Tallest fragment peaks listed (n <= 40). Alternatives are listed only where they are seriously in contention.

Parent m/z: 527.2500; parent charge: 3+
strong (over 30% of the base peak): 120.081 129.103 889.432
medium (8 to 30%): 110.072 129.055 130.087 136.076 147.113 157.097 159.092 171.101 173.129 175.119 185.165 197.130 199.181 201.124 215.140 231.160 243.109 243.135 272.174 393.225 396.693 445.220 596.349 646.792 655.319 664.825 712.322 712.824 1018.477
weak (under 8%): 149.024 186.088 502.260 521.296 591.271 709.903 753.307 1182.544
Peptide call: GVGGQYEPHFDFAR
Confidence: 0.99
Alternatives: none close
Formula: C72H98N20O21
Explained intensity: 63%
Protein match: Prolyl 4-hydroxylase subunit alpha-1 (P4HA1, P13674)
Taxon: Homo sapiens
Annotation: H immonium 110.072 | F immonium 120.081 | a2 129.103 | Y immonium 136.076 | b2 157.097 | y1 175.119 | int. GQ 186.088 | int. GGQ 243.109 | y3 393.225 | y6^2 396.693 | y7^2 445.220 | y9^2 591.271 | y10-NH3^2 646.792 | y5 655.319 | y12^2 712.322 | y12^2 isotope 712.824 | y7 889.432 | y8 1018.477

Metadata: Organism of origin: Homo sapiens. Tandem mass spectra were obtained by HCD.